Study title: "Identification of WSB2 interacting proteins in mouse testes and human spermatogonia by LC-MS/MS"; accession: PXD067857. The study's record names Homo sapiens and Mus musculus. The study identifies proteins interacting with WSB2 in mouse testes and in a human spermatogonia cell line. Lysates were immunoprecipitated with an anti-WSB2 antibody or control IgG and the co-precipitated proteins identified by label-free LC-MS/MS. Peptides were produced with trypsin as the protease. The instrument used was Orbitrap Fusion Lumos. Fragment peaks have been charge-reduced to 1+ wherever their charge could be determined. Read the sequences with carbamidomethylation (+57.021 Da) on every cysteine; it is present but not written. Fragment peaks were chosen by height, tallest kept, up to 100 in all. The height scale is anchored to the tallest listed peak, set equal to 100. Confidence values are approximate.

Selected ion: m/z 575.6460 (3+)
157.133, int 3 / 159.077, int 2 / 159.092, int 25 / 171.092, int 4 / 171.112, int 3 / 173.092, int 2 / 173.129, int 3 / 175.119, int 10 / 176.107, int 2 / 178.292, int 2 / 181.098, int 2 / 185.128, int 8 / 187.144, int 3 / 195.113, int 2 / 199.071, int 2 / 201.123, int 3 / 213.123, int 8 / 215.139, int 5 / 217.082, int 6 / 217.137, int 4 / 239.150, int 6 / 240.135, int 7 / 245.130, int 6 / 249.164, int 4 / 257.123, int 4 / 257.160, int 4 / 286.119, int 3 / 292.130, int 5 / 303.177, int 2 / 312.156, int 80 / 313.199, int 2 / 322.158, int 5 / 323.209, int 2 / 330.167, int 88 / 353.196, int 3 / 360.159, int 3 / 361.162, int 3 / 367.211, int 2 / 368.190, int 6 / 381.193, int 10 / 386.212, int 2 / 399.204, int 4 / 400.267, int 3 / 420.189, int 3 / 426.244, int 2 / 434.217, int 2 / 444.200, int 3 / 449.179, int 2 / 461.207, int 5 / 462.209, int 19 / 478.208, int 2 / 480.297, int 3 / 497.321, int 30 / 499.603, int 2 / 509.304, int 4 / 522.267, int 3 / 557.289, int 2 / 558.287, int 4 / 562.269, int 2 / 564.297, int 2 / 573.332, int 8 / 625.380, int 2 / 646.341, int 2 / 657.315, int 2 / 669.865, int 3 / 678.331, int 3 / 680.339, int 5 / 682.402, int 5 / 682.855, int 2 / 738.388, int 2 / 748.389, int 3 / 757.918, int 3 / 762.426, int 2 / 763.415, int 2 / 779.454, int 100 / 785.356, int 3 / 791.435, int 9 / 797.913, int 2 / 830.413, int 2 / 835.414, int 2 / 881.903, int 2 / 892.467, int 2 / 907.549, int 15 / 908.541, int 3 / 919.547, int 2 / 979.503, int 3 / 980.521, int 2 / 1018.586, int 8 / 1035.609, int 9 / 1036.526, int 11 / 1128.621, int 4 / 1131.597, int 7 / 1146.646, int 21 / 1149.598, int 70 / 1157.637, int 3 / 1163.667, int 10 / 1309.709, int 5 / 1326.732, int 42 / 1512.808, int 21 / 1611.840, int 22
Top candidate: LS[Formyl]WFQQKPGQPPKR - long shot; or [Formyl]-LSWFQQKPGQPPKR - long shot
Precursor neutral mass: 1723.916 Da
Fragment assignments, taking the likeliest candidate: 175.119 is y1 +R; 400.267 is y3 +PK; 497.321 is y4 +P; 249.164 is y4^2; 625.380 is y5 +Q; 682.402 is y6 +G; 779.454 is y7 +P; 907.549 is y8 +K; 1035.609 is y9 +Q; 1163.667 is y10 +Q; 1611.840 is y13 +S[Formyl]WF; 562.269 is b4; 522.267 is b8^2; 480.297 is y4-17; 762.426 is y7-17; 1018.586 is y9-17; 1146.646 is y10-17; 797.913 is y13-17^2; 201.123 is a2; 323.209 is internal-PPK; 159.092 is imm(W)